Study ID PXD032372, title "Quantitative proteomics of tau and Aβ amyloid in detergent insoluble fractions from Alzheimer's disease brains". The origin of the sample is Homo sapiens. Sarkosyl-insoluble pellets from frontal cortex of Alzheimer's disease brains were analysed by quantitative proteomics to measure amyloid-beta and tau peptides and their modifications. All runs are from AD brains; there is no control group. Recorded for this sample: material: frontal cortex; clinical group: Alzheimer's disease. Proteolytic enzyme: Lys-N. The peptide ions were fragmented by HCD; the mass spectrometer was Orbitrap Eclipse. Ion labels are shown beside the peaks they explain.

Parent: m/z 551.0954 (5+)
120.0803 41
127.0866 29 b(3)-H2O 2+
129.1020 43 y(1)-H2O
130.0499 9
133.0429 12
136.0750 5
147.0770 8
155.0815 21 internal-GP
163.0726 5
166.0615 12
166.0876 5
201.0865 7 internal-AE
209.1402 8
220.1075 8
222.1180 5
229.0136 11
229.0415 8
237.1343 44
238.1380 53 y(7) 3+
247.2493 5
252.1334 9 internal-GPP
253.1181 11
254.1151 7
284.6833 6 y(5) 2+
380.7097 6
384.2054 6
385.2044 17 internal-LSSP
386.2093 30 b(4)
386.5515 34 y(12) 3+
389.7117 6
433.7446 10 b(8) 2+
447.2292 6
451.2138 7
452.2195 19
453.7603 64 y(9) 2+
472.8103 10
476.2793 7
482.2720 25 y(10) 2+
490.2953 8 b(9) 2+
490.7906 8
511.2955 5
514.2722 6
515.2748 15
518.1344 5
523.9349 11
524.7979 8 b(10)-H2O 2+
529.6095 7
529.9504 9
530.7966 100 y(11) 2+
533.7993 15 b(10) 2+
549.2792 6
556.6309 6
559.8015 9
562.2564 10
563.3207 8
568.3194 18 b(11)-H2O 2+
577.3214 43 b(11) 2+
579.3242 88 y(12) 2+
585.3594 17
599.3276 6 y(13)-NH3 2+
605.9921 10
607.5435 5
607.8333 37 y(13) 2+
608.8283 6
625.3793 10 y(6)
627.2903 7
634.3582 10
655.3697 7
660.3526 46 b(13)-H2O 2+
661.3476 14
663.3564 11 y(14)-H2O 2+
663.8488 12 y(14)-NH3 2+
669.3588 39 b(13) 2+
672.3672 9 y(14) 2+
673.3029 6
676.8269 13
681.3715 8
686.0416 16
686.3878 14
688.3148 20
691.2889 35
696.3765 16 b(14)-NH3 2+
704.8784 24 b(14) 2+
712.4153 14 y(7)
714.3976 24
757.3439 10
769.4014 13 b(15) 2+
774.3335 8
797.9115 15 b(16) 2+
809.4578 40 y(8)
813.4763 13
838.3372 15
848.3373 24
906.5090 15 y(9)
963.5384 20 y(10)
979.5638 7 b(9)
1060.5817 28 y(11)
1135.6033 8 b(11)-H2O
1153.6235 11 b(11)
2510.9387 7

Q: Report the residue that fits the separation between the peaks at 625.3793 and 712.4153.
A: A gap of 87.0360 fits serine (S), residue mass 87.0320.

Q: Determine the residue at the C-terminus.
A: K, that is, lysine.

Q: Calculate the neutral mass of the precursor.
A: 2750.441 Da, from (m/z − 1.00728) × 5.

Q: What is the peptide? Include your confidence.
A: KAADRLPNLSSPSAEGPPGPPSGPAPRK
Certainty: confident, 99%

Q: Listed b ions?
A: b4, b8, b9, b10, b11, b13, b14, b15 and b16.

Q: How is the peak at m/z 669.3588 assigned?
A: Peak at m/z 669.3588, assigned b(13) 2+: the first 13 residues (KAADRLPNLSSPS), charge 2+.

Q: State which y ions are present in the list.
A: y5, y6, y7, y8, y9, y10, y11, y12, y13 and y14.